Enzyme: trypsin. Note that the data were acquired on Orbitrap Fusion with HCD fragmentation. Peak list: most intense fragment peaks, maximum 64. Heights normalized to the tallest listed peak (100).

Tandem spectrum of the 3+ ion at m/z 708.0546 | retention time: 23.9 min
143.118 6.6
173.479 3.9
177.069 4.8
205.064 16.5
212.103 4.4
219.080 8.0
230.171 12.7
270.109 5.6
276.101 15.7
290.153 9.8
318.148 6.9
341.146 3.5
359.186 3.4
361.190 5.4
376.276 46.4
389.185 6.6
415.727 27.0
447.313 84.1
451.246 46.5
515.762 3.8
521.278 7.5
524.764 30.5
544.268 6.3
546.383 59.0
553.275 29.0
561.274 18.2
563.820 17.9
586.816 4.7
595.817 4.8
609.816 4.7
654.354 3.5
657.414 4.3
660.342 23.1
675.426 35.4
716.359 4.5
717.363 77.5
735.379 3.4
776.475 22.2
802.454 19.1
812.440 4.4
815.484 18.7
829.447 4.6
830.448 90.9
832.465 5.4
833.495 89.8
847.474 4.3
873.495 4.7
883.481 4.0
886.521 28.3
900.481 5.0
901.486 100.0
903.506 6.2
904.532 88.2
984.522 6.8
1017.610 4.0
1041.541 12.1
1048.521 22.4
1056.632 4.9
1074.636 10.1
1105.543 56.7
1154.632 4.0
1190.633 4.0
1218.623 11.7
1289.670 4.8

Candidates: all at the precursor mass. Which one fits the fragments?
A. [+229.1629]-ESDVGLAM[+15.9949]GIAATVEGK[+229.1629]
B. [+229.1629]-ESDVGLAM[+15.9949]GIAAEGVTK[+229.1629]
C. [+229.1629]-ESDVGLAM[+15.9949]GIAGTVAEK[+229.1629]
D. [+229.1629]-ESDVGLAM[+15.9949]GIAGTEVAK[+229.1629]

The peptide is [+229.1629]-ESDVGLAM[+15.9949]GIAGTEVAK[+229.1629] (D). A count of matched b and y ions gives 14 for A, 14 for B, 16 for C and 18 for D.

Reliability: 99%
Peak annotations:
| m/z | ion |
|---|---|
| 376.276 | y1 |
| 447.313 | y2 |
| 546.383 | y3 |
| 675.426 | y4 |
| 776.475 | y5 |
| 833.495 | y6 |
| 904.532 | y7 |
| 1017.610 | y8 |
| 1074.636 | y9 |
| 561.274 | b3 |
| 660.342 | b4 |
| 717.363 | b5 |
| 830.448 | b6 |
| 901.486 | b7 |
| 1048.521 | b8 |
| 1105.543 | b9 |
| 1218.623 | b10 |
| 1289.670 | b11 |
| 657.414 | y4-H2O |
| 815.484 | y6-H2O |
| 886.521 | y7-H2O |
| 1056.632 | y9-H2O |
| 812.440 | b6-H2O |
| 883.481 | b7-H2O |
| 984.522 | b8-CH4SO |
| 1041.541 | b9-CH4SO |
| 1154.632 | b10-CH4SO |
| 802.454 | a6 |
| 873.495 | a7 |
| 1190.633 | a10 |
| 177.069 | internal-M[+15.9949]G-CO |
| 205.064 | internal-M[+15.9949]G |
| 219.080 | internal-AM[+15.9949] |
| 276.101 | internal-AM[+15.9949]G |
| 318.148 | internal-M[+15.9949]GI |
| 389.185 | internal-GLAM[+15.9949] |
| 230.171 | cleaved tag |